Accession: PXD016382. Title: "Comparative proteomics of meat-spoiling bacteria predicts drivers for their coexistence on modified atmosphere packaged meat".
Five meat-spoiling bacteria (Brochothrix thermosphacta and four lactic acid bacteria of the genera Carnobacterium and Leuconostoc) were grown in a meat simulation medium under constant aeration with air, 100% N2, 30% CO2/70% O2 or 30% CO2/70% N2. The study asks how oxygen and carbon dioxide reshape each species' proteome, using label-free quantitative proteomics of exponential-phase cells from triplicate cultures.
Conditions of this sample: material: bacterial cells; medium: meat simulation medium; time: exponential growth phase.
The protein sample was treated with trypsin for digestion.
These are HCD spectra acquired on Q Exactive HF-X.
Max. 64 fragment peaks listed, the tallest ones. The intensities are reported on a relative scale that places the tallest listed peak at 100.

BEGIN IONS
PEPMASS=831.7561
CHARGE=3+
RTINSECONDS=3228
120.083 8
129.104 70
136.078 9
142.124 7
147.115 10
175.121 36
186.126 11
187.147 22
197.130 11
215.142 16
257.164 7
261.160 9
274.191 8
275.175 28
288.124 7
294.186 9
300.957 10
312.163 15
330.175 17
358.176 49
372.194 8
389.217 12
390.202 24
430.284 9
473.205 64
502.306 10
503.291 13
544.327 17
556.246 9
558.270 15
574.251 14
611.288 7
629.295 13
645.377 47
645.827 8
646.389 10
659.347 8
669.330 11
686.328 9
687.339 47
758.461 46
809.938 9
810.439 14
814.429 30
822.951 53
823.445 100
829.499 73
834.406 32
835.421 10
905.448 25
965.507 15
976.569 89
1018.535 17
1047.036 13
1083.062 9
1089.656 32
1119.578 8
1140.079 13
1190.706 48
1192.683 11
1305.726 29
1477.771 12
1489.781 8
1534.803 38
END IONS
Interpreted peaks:
147.115: y1
294.186: y2
814.429: y13(2+)
965.507: y16(2+)
1047.036: y17(2+)
1140.079: y19(2+)
215.142: b2
330.175: b3
129.104: y1-H2O
197.130: b2-H2O
312.163: b3-H2O
187.147: a2
120.083: F immonium
136.078: Y immonium
Peptide: ITDAYSTNHNLHNLLLDTYFK 90%
Modifications: none
Formula: C113H169N29O35
Calculated mass: 2492.2336 Da
Precursor error: +5.2 ppm
Matched intensity: 18%
Backbone bonds with an ion: 7 of 20
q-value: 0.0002
From protein: 6-phosphogluconate dehydrogenase, decarboxylating (gndA, A0AB35FZZ9)
Residues: 377-397
Taxon: Leuconostoc gelidum
Observed mass: 2492.246 Da
Residues the ladder does not order: I1-T2, S6-N8, H9-Y19
Another precursor seems to contribute: KGGDDTLFALTNGVVR (2+), giving y1 175.121, b2 186.126, y2 274.191, b4 358.176, y4 430.284, b5 473.205, y5 544.327, b6 574.251, y6 645.377, b7 687.339, y7 758.461, y8 829.499, b8 834.406, b9 905.448, y9 976.569, b10 1018.535, y10 1089.656, b11 1119.578, y11 1190.706, y12 1305.726, y15 1534.803